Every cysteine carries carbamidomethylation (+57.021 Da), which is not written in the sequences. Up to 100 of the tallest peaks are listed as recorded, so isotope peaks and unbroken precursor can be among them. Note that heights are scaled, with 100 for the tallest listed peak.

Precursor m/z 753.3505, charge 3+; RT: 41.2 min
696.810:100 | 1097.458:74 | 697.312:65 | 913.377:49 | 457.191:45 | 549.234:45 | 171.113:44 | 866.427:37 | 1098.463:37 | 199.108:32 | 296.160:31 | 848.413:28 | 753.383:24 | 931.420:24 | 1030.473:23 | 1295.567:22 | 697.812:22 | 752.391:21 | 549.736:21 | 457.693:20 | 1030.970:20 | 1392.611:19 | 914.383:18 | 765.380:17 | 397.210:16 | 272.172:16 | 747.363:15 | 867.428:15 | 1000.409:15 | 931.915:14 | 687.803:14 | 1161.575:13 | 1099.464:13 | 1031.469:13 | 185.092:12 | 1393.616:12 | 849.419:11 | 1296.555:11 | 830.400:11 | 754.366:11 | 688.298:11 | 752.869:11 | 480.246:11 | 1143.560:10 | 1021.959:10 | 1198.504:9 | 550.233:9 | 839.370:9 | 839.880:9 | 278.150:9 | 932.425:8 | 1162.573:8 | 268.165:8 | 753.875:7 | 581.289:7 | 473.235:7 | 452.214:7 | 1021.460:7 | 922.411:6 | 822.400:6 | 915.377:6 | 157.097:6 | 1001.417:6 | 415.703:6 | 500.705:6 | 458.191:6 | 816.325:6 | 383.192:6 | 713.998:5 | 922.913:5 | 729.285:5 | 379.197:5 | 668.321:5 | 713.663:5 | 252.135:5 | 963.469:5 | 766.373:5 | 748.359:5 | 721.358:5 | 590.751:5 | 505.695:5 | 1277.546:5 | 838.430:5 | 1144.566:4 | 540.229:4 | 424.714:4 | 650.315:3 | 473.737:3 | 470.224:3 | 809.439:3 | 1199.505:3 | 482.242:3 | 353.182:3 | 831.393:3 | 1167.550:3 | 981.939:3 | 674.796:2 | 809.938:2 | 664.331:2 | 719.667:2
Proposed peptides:
1. TPPTPSPSTPPTPSPSCCHPR: 0.80
2. PTPTPSPSTPPTPSPSCCHPR: 0.15
The peaks leave doubt about the order of one residue pair.
Measured neutral mass: 2257.030 Da
Peak identities, assuming the first: y12^2 696.810, y9 1097.458, y12^2 13C 697.312, y7 913.377, y7^2 457.191, y9^2 549.234, a2 171.113, b9 866.427, y9 13C 1098.463, b2 199.108, b3 296.160, b9-H2O 848.413, y17^2 931.420, y19^2 1030.473, y11 1295.567, y12^2 13C2 697.812, y9^2 13C 549.736, y7^2 13C 457.693, y19^2 13C 1030.970, y12 1392.611, y7 13C 914.383, b8 765.380, b4 397.210, y2 272.172, b8-H2O 747.363, b9 13C 867.428, y8 1000.409, y17^2 13C 931.915, y12-H2O^2 687.803, b12 1161.575, y9 13C2 1099.464, y19^2 13C2 1031.469, internal PS 185.092, y12 13C 1393.616, b9-H2O 13C 849.419, internal PPTPS 480.246, b12-H2O 1143.560, y19-NH3^2 1021.959, y10 1198.504, y9^2 13C2 550.233, y15^2 839.370, y15^2 13C 839.880, b3-H2O 278.150, y17^2 13C2 932.425, b12 13C 1162.573, a3 268.165, b6 581.289, y19-H2O^2 1021.460, y17-H2O^2 922.411, internal PS-CO 157.097, y8 13C 1001.417, y8^2 500.705, y7^2 13C2 458.191, y6 816.325, internal PTPS 383.192, y17-H2O^2 13C 922.913, y5 729.285, b4-H2O 379.197, b10 963.469, y10-H2O^2 590.751, y11-H2O 1277.546, a9 838.430, b12-H2O 13C 1144.566, y9-H2O^2 540.229, internal PSPST 470.224, y10 13C 1199.505, y18^2 981.939, y20^3 719.667

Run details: The proteins had been digested by trypsin.